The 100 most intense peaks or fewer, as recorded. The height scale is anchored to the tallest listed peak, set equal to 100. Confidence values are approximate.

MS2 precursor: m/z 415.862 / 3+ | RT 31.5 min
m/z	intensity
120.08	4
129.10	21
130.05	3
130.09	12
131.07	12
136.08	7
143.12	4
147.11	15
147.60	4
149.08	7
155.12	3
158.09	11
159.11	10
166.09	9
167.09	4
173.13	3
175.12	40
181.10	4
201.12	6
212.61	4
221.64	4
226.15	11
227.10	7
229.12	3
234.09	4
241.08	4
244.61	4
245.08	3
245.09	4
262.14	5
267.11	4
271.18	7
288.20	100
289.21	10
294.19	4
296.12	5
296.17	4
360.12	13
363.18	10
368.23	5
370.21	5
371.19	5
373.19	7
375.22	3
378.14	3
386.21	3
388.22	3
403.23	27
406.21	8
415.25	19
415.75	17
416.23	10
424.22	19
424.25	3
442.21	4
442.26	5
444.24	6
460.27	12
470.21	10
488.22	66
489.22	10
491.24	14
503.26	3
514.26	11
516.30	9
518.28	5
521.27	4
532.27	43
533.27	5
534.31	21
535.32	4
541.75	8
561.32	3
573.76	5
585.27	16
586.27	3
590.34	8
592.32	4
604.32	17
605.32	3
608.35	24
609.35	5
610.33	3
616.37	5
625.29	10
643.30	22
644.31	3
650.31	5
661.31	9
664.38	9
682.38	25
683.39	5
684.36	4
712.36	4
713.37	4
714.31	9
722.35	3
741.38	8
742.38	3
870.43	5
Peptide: KPM(+15.99)DPEEDLR - 99%
Modified residues: oxidation on M3
Theoretical neutral mass: 1244.5707 Da
Share of listed intensity explained: 50%
From protein: dynamin GTPase (AXG93_1838s1110, A0A176WGT2)
Protein positions: 758-767
Taxon: Marchantia polymorpha
Observed mass: 1244.564 Da
Interpreted peaks: [(158.09, "y1-NH3"), (175.12, "y1"), (201.12, "internal DL-CO"), (226.15, "b2"), (227.10, "internal PE"), (229.12, "internal DL"), (244.61, "b4(2+)"), (245.08, "internal ED"), (245.09, "internal PM(+15.99)"), (271.18, "y2-NH3"), (288.20, "y2"), (289.21, "y2 isotope"), (360.12, "internal PM(+15.99)D"), (373.19, "b3"), (386.21, "y3-NH3"), (403.23, "y3"), (424.22, "b4-CH4SO"), (470.21, "b4-H2O"), (488.22, "b4"), (489.22, "b4 isotope"), (514.26, "y4-H2O"), (521.27, "b5-CH4SO"), (532.27, "y4"), (533.27, "y4 isotope"), (585.27, "b5"), (586.27, "b5 isotope"), (643.30, "y5-H2O"), (644.31, "y5-H2O isotope"), (650.31, "b6-CH4SO"), (661.31, "y5"), (714.31, "b6")]

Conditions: The specimen is from Marchantia polymorpha. Proteolysis: trypsin. Peptides were fragmented with HCD and the spectra were recorded on Orbitrap Exploris 480.